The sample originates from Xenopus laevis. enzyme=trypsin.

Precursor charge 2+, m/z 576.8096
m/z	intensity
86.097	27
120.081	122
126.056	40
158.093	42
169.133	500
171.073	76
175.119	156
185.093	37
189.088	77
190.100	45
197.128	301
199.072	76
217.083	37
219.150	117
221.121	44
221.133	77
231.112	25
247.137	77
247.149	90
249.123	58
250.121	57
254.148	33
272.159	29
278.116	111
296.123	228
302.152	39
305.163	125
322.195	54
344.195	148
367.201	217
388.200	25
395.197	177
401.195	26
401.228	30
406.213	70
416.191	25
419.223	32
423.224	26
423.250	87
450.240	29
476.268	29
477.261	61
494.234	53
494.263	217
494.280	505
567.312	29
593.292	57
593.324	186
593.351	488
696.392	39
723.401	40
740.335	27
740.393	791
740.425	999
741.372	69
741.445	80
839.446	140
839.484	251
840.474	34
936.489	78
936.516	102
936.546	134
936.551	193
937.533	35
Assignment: ESPVFVATFR, probability 99%
Modified residues: none | Formula: C54H81N13O15 | Share of listed intensity explained: 63% | Bonds covered: 8 of 9 | From protein: Vitellogenin-A1 (LOC108714181, A0A1L8GLM1) | Protein's organism: Xenopus laevis | Precursor neutral mass: 1151.605 Da | Order not shown by the fragments: E1-S2
Assignments:
  120.08 imm F
  158.09 y1-17
  169.13 PV-28 internal
  175.12 y1
  185.09 SP internal
  189.09 a2
  197.13 PV internal
  199.07 b2-18
  217.08 b2
  219.15 VF-28 internal
  221.13 TF-28 internal
  231.11 TF-18 internal
  247.15 VF internal
  249.12 TF internal
  254.15 VAT-18 internal
  272.16 VAT internal
  296.12 b3-18
  305.16 y2-17
  322.20 y2
  344.20 PVF internal
  395.20 b4-18
  406.21 y3-17
  423.22 y3
  476.27 y4-18
  477.26 y4-17
  494.28 y4
  593.35 y5
  723.40 y6-17
  740.43 y6
  839.48 y7
  840.47 y7 isotope
  936.52 y8
  937.53 y8 isotope